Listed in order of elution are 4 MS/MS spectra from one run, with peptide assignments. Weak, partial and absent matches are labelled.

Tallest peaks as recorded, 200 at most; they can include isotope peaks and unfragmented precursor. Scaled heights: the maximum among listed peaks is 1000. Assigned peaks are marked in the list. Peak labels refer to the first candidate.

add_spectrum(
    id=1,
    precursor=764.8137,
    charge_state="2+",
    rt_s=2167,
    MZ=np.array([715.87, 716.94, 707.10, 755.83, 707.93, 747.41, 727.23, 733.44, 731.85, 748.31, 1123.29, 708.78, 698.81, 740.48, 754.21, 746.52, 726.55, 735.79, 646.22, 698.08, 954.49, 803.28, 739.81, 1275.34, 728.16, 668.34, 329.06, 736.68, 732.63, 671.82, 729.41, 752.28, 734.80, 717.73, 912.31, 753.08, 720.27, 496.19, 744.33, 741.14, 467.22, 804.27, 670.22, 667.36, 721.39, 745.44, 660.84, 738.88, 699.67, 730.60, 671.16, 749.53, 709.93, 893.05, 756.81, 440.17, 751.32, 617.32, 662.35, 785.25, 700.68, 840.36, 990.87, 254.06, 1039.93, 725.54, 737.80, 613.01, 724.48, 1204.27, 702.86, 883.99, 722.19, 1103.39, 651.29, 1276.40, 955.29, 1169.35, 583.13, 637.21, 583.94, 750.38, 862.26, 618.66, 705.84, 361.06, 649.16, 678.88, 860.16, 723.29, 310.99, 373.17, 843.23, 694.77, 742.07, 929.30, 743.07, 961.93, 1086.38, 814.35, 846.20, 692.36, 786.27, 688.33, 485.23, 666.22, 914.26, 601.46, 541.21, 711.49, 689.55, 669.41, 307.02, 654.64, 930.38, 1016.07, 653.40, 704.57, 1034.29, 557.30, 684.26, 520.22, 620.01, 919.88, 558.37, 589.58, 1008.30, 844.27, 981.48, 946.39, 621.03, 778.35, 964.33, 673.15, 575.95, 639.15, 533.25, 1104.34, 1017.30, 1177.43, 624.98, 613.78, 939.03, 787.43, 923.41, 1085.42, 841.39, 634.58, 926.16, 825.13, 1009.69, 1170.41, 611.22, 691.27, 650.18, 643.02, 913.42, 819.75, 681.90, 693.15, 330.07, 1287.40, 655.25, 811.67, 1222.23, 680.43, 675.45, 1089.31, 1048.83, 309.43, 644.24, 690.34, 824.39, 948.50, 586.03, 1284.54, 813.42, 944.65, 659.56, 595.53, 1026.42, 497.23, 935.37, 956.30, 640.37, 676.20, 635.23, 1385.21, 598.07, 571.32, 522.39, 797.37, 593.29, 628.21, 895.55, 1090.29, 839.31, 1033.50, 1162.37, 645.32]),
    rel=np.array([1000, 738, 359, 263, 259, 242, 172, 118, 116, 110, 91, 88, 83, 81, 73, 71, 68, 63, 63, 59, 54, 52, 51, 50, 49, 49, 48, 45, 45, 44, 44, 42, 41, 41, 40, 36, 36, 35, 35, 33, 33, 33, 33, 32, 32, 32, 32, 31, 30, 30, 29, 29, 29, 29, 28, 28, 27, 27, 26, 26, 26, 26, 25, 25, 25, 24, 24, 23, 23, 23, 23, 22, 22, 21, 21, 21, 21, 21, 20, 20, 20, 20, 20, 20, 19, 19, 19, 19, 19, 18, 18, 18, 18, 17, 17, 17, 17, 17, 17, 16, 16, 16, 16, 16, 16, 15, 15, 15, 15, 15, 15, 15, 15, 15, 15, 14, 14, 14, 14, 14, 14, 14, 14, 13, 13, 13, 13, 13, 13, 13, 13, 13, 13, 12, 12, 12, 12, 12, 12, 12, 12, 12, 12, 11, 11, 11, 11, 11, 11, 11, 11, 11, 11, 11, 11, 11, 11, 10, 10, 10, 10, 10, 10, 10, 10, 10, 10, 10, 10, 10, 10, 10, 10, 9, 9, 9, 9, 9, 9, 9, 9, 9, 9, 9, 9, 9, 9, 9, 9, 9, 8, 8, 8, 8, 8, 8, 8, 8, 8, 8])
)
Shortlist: no confident match

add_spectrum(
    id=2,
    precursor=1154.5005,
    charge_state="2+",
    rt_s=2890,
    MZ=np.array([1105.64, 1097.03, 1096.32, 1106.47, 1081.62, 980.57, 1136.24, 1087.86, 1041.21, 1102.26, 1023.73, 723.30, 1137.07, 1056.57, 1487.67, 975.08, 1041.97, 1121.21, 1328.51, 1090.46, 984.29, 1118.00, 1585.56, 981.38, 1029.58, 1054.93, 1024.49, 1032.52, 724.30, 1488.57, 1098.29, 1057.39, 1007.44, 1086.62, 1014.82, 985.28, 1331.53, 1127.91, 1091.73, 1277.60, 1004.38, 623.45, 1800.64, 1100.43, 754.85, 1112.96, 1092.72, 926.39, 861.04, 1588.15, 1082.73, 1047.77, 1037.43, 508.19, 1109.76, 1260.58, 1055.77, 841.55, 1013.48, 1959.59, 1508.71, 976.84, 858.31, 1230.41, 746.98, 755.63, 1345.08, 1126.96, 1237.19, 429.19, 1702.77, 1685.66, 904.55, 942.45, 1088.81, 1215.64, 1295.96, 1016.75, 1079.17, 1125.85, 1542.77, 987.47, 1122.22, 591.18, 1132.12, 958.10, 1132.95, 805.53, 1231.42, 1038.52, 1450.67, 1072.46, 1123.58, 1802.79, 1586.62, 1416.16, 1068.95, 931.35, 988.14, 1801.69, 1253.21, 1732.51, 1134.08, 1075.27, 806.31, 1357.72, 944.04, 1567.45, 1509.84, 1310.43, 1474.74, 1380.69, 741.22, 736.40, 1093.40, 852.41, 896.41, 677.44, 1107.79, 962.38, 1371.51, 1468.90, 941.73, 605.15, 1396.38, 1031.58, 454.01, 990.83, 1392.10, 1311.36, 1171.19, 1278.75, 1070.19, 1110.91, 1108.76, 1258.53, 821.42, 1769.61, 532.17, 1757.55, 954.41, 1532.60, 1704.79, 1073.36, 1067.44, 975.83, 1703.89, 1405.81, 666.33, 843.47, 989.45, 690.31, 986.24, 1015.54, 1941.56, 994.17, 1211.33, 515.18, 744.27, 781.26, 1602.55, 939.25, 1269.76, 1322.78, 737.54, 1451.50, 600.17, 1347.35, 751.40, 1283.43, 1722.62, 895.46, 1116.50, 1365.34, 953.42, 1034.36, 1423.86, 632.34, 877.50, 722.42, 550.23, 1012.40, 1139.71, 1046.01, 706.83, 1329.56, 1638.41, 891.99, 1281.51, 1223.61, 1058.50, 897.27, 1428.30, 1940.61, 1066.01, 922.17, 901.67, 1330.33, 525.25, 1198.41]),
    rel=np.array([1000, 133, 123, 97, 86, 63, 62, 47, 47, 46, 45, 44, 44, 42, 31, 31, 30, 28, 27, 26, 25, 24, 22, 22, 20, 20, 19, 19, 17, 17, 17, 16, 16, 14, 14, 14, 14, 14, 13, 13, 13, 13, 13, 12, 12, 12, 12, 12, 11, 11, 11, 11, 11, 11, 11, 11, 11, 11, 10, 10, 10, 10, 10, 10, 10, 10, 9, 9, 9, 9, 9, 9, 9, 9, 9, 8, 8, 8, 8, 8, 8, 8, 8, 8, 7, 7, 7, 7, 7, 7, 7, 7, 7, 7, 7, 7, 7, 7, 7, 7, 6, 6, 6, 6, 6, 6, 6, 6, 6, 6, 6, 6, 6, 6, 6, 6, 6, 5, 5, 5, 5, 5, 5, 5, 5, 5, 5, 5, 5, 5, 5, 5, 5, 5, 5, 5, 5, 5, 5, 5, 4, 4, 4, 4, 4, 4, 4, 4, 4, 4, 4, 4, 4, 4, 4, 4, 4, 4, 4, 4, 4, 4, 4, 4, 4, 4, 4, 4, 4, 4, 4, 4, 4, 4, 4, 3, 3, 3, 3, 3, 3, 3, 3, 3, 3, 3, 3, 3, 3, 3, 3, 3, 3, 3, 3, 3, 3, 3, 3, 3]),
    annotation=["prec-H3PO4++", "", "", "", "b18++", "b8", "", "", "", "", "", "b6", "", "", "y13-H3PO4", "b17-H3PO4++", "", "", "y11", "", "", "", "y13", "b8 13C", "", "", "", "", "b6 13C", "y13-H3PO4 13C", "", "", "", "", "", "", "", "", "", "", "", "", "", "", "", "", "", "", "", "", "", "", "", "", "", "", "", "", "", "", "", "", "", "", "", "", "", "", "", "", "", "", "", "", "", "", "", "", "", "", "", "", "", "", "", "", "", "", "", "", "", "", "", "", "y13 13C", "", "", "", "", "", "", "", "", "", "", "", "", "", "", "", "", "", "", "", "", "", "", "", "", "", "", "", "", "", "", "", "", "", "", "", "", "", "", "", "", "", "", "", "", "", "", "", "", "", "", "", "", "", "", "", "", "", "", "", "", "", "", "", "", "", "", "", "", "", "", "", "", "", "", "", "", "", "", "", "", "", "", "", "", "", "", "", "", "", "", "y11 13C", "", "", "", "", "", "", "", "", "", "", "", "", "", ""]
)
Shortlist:
#1 HLTQQDTRPAEQS[+79.9663]LDMDDK, high, 98%
Theoretical neutral mass: 2306.9839 Da
Taxon: Mus musculus

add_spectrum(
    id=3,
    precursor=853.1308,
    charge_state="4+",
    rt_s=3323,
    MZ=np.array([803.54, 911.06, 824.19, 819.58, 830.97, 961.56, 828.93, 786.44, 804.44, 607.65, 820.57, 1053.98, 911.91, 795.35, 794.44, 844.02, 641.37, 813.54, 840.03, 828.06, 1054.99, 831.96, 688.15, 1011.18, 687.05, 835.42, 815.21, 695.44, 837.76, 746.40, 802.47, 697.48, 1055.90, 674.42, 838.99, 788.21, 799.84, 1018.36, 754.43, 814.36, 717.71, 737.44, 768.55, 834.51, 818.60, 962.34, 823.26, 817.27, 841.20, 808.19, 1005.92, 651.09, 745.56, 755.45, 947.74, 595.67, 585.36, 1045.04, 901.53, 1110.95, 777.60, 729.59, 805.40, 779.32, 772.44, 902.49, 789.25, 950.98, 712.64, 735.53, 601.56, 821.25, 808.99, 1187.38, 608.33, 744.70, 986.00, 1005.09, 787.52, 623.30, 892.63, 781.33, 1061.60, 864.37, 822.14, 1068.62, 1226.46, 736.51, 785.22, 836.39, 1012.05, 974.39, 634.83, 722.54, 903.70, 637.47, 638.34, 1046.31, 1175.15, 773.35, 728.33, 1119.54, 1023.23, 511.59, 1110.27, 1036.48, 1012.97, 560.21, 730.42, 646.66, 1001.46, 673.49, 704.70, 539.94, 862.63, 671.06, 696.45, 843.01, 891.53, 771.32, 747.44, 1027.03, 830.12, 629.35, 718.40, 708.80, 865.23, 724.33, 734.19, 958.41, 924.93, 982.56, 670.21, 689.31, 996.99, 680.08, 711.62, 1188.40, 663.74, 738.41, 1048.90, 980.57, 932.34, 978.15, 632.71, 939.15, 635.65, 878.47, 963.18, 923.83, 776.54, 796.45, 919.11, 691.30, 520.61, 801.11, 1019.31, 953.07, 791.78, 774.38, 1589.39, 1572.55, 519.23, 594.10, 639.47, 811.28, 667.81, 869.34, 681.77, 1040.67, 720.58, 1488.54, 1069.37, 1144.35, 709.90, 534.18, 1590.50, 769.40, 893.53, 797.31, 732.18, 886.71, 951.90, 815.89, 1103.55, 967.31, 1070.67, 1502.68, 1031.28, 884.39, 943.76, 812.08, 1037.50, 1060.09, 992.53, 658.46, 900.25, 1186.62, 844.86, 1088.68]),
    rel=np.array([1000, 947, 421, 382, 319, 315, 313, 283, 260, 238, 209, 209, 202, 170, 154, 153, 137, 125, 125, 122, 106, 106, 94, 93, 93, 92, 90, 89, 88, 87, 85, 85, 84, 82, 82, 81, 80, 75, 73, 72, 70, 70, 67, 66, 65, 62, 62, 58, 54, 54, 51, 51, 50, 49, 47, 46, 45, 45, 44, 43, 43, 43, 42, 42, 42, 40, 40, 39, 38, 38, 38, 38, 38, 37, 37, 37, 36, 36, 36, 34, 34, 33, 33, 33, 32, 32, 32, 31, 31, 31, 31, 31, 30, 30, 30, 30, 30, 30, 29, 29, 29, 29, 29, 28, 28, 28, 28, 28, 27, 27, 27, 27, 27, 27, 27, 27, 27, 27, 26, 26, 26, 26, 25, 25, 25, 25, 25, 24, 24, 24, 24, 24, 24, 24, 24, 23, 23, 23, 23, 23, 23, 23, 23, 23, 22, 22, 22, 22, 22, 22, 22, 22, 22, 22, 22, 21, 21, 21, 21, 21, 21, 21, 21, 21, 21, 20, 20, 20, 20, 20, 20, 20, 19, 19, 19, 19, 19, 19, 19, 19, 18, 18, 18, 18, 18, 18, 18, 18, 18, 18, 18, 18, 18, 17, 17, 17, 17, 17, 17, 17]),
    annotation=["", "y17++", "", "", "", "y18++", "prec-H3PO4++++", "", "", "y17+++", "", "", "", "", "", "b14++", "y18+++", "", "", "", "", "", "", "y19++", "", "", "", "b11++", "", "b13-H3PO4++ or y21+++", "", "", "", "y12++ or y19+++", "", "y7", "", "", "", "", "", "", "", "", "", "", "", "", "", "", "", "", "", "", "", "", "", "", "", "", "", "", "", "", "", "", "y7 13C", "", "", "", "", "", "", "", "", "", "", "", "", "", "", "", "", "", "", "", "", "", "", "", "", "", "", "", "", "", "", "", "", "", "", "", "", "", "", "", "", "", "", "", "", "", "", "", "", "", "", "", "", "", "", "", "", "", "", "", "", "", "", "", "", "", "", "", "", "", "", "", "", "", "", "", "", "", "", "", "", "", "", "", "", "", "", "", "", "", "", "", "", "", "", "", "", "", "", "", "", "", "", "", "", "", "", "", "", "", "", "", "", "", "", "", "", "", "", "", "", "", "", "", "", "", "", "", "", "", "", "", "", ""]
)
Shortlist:
#1 LNENS[+79.9663]T[+79.9663]PEKTDVTPSTTSPPSYDSVTKPEK, low, 45%
#2 LNENST[+79.9663]PEKT[+79.9663]DVTPSTTSPPSYDSVTKPEK, very low, 25%
#3 LNENS[+79.9663]TPEKT[+79.9663]DVTPSTTSPPSYDSVTKPEK, very low, 25%
These differ only in where the modification sits.
Taxon: Mus musculus

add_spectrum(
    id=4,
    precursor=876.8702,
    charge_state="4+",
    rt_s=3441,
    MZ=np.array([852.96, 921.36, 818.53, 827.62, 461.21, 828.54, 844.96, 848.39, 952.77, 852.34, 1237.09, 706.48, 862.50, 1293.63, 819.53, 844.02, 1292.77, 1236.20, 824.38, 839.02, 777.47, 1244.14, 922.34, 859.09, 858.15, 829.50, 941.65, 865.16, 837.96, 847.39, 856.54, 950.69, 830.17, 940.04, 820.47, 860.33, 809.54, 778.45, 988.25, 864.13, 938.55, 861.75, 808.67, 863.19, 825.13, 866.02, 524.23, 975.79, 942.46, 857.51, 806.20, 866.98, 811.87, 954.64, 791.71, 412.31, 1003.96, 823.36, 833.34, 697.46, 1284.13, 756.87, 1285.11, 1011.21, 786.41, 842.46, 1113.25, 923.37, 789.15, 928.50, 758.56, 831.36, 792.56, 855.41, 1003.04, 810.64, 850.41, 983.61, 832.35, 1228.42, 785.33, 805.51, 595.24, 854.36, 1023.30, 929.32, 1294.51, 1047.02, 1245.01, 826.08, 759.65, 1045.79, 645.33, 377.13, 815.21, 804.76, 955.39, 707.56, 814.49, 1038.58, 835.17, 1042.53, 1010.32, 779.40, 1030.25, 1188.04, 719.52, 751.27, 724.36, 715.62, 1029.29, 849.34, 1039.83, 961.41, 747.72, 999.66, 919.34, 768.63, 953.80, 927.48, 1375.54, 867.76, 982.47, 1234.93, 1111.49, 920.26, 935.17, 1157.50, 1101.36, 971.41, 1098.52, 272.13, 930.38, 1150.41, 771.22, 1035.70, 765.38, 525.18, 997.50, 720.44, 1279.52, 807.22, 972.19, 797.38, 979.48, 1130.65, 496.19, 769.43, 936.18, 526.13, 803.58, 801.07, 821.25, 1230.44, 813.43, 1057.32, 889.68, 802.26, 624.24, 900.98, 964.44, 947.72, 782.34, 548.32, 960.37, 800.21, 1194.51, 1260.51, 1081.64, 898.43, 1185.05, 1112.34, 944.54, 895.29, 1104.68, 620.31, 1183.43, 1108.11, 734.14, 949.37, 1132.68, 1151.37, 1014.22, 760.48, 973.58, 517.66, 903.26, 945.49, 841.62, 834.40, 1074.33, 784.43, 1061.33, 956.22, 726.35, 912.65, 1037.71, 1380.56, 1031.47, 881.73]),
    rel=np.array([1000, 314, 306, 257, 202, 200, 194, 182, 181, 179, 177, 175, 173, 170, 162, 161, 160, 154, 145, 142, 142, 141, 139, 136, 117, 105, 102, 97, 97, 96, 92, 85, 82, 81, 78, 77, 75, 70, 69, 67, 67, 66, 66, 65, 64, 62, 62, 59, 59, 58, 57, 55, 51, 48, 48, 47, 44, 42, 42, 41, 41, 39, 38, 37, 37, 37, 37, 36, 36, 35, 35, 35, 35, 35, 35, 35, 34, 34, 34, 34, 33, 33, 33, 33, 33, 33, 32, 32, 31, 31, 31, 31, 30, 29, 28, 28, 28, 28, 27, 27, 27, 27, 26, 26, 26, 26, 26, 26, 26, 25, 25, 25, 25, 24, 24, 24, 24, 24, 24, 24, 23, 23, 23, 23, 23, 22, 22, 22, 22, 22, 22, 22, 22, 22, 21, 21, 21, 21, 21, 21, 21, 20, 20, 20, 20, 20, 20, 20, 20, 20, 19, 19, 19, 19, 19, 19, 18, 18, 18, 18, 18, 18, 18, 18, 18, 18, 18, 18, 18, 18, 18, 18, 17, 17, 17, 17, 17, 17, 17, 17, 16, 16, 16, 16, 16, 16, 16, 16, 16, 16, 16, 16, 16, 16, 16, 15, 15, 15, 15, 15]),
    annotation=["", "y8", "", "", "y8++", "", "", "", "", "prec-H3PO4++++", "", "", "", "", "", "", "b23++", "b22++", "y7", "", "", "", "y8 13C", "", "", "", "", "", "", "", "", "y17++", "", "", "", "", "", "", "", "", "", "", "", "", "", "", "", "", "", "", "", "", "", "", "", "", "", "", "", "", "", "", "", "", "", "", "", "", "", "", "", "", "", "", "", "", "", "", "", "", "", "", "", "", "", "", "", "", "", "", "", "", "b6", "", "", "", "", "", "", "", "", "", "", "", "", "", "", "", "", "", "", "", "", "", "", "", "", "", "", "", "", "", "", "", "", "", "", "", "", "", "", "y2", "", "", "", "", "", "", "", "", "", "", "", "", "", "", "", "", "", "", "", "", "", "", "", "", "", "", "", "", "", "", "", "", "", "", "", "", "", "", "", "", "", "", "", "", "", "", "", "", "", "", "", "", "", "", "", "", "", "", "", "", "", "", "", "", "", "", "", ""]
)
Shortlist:
#1 VSEEAESQQWDTSKGDQVS[+79.9663]QNGLPAEQGS[+79.9663]PR, low, 55%
#2 VSEEAESQQWDTS[+79.9663]KGDQVSQNGLPAEQGS[+79.9663]PR, very low, 15%
#3 VSEEAESQQWDT[+79.9663]SKGDQVSQNGLPAEQGS[+79.9663]PR, very low, 10%
#4 VSEEAES[+79.9663]QQWDTSKGDQVSQNGLPAEQGS[+79.9663]PR, very low, 5%
These differ only in where the modification sits.
Taxon: Mus musculus

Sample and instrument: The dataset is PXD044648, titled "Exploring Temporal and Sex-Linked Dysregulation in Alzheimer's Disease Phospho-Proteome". The specimen is from Mus musculus. Experimental condition: material: hippocampus; time: 9 months of age; extract: TiO2-enriched phosphopeptides. Digestion: trypsin. MS/MS on LTQ Orbitrap Elite, fragmentation by CID. Fragment tolerance: 0.5 m/z.